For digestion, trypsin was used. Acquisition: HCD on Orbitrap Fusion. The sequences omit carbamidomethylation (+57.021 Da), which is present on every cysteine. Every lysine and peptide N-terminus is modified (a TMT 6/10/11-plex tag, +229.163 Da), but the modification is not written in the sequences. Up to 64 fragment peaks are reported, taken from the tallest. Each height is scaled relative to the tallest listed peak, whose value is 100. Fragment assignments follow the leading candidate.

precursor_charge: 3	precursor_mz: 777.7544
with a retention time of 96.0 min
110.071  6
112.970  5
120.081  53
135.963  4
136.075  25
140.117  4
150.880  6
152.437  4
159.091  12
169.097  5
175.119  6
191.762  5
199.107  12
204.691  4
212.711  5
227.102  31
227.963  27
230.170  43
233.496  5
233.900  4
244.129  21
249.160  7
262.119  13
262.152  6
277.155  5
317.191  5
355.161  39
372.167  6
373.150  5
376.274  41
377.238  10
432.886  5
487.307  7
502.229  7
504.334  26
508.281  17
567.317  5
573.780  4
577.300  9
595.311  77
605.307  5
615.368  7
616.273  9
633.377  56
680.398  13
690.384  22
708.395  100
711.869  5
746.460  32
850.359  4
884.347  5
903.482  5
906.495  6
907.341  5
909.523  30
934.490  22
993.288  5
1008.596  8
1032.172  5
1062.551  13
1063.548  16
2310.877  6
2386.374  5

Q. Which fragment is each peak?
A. 376.274 y1; 504.334 y2; 633.377 y3; 317.191 y3^2; 746.460 y4; 909.523 y5; 1008.596 y6; 377.238 b1; 508.281 b2; 595.311 b3; 708.395 b4; 934.490 b6; 1062.551 b7; 487.307 y2-NH3; 615.368 y3-H2O; 903.482 y13-H2O^2; 577.300 b3-H2O; 690.384 b4-H2O; 567.317 a3; 680.398 a4; 906.495 a6; 199.107 internal-PE-CO; 227.102 internal-PE; 249.160 internal-YL-CO; 262.119 internal-FN; 277.155 internal-YL; 355.161 internal-PEQ; 502.229 internal-PEQF; 616.273 internal-PEQFN; 120.081 imm(F); 136.075 imm(Y); 230.170 intact tag; 1063.548 b7 iso1

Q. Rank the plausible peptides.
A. FMSIPEQFNVYLEQK
Confidence: 99%
Other candidates: none

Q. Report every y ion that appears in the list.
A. y1, y2, y3, y4, y5 and y6.